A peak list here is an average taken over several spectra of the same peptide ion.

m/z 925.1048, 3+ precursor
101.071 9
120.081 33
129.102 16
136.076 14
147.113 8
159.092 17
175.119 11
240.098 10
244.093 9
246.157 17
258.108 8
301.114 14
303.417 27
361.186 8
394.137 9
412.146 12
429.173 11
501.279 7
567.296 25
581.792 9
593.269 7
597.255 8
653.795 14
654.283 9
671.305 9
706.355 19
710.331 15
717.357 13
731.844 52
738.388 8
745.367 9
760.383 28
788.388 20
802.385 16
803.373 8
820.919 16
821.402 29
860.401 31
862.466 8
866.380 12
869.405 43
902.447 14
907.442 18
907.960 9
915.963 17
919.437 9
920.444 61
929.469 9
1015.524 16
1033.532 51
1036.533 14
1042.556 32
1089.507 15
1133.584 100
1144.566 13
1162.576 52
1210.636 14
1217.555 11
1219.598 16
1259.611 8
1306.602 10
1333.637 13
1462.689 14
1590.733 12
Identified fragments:
175.119,y1 +R
246.157,y2 +A
361.186,y3 +D
717.357,y6 +QEV
788.388,y7 +A
1217.555,y10 +ENW
866.380,y14++
929.469,b8
1042.556,b9 +L
1210.636,b11 +PA
919.437,precursor-NH3+++
101.071,immonium Q
159.092,immonium W
Candidate: EVIRDSQTLPAWC[Carbamidomethyl]ENWAQEVDAR [probable]
Cleavages seen: 9 of 22
Order taken from the database: E1-T8, P10-A11, W12-C13, E14-W16, Q18-V20

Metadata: The specimen is from Escherichia coli. For these spectra the fragmentation method was HCD.